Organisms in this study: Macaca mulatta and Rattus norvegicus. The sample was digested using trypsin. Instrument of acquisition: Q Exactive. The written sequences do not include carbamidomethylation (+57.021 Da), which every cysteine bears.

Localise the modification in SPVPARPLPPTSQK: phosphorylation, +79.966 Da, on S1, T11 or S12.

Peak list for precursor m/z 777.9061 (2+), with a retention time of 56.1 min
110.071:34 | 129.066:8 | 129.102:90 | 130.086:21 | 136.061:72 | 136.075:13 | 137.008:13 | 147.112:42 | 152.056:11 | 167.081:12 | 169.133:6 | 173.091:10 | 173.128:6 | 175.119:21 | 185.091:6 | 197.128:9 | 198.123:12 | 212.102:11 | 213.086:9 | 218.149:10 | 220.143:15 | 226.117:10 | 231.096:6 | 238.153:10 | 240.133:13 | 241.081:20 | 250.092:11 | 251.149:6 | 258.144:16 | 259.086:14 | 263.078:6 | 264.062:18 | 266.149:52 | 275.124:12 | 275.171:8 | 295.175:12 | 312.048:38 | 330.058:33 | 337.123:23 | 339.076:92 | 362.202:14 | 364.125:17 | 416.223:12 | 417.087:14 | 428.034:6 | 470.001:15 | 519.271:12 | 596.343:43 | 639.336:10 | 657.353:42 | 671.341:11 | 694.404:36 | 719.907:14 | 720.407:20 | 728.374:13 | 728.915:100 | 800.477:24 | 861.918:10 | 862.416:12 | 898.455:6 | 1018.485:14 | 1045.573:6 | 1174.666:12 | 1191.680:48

The modified residue is S1: S[+79.9663]PVPARPLPPTSQK. Placement on S1 fits y11++ at 596.343, y6+ at 657.353 and y11+ at 1191.680; placement on T11 does not. S1 fits y11++ at 596.343, y6+ at 657.353 and y11+ at 1191.680; the alternative, S12, fails to.

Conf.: high
Assigned peaks:
* 728.915 = parent-H3PO4++
* 129.102 = y1-H2O+
* 266.149 = b3-H3PO4+
* 1191.680 = y11+
* 596.343 = y11++
* 147.112 = y1+
* 657.353 = y6+
* 694.404 = y13++
* 800.477 = b8-H3PO4+
* 130.086 = y1-NH3+
* 364.125 = b3+
* 258.144 = y2-NH3+
* 362.202 = y3+
* 167.081 = b2-H3PO4+
* 275.171 = y2+
* 898.455 = b8+